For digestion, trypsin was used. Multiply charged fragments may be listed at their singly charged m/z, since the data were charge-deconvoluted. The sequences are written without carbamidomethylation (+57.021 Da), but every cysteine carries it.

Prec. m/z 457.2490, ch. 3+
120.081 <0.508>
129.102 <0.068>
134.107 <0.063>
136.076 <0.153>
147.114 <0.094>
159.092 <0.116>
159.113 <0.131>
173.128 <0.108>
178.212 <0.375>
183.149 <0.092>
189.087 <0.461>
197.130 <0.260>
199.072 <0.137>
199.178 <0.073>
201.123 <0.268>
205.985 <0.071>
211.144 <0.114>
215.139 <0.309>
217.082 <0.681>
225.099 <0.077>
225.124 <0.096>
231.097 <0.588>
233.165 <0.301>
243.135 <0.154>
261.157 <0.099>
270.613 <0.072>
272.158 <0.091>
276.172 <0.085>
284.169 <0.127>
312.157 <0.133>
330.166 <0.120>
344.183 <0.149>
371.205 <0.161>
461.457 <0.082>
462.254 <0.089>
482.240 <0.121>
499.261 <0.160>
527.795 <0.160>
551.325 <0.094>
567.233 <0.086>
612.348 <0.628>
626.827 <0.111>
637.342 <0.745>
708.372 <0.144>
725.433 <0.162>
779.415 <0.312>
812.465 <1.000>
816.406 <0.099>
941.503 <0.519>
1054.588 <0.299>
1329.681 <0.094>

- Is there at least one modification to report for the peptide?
  No.

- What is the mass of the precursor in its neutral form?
  Evaluating 3 × (m/z − 1.00728) gives 1368.725 Da.

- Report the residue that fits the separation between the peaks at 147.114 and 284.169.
  Gap: 137.055 | Match: histidine (H) | Residue mass: 137.059

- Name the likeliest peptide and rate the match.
  * VSELESLLQSHK | secure

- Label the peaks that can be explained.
  812.465	y7
612.348	y5
941.503	y8
1054.588	y9
725.433	y6
371.205	y3
527.795	y9(2+)
499.261	y4
312.157	internal-SEL-18
159.113	a2
284.169	y2
482.240	y4-17
330.166	internal-SEL
626.827	y11-18(2+)
147.114	y1
462.254	y8-18(2+)
129.102	y1-18

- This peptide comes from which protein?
  Centromere-associated protein E-like isoform X1 (LOC113507252, A0A7E5X0I2, Trichoplusia ni), residues 2655 to 2666.

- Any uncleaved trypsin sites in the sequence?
  Missed cleavages: none.

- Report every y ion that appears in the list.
  y1, y2, y3, y4, y5, y6, y7, y8 and y9.

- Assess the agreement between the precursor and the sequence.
  Referenced to the computed m/z of 457.2489, the error is +0.2 ppm.